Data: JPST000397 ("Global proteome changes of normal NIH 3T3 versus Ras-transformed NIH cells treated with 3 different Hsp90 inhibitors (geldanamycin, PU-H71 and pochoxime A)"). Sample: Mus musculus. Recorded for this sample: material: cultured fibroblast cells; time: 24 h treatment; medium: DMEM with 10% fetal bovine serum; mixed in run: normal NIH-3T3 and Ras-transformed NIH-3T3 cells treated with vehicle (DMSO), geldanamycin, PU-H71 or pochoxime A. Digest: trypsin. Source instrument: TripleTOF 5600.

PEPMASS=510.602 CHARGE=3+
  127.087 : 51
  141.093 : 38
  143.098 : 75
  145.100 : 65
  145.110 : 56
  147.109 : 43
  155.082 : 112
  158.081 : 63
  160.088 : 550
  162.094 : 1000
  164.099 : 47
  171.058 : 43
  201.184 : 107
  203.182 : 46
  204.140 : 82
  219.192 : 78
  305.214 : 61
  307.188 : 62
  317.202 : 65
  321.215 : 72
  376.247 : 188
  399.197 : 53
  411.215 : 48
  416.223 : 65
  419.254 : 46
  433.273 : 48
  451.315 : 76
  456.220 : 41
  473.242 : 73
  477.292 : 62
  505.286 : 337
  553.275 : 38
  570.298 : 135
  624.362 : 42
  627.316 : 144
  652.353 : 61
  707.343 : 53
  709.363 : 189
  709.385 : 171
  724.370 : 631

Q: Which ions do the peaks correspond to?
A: internal-GP-28 at 127.087, internal-GP at 155.082, y3(2+) at 160.088, b1 at 376.247, y4-17 at 399.197, y9(2+) at 411.215, y4 at 416.223, y5-17 at 456.220, y5 at 473.242, a2 at 477.292, b2 at 505.286, y6-17 at 553.275, y6 at 570.298, a3 at 624.362, y7 at 627.316, b3 at 652.353, y8-17 at 707.343, b4 at 709.385, y8 at 724.370

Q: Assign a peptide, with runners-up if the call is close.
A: {"(itraq8)-AEFGPPGPGPGSR": "very high, 99%"}

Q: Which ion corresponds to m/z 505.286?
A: That peak, m/z 505.286, is b2: the first 2 residues (AE), charge 1+.

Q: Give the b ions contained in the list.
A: b1, b2, b3 and b4.

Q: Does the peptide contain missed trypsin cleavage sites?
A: No missed sites.